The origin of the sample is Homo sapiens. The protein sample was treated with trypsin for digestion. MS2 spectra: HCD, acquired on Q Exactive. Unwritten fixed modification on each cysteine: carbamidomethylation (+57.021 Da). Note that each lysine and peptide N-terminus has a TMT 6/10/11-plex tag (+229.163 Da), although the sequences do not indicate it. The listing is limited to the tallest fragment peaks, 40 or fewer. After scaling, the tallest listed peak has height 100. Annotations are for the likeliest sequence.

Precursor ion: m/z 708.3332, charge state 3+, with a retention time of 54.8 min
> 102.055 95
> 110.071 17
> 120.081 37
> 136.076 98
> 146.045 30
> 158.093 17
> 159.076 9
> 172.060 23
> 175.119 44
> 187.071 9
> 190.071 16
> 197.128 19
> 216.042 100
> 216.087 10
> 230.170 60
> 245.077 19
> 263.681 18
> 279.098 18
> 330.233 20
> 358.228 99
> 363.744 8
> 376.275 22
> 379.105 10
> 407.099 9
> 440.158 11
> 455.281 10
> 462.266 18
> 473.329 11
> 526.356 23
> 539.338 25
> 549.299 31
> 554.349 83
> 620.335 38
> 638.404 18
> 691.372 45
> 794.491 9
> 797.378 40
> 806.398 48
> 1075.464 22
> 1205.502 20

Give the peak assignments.
imm. E at 102.055; imm. Y at 136.076; y(1)-NH3 at 158.093; int. AS at 159.076; y(1) at 175.119; int. DA at 187.071; int. PV at 197.128; imm. Y(ph) at 216.042; tag ion at 230.170; int. DE at 245.077; int. YD at 279.098; a(1) at 330.233; b(1) at 358.228; int. Y[Phospho]Y-CO at 379.105; int. Y[Phospho]Y at 407.099; int. PVY[Phospho] at 440.158; b(2) at 455.281; y(4) at 462.266; a(3) at 526.356; y(5) at 549.299; b(3) at 554.349; y(6) at 620.335; y(7) at 691.372; b(4) at 797.378; y(8) at 806.398; b(6) at 1075.464

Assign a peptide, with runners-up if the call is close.
QPVY[Phospho]YDELDAASSSLR
Chance of being right: 0.98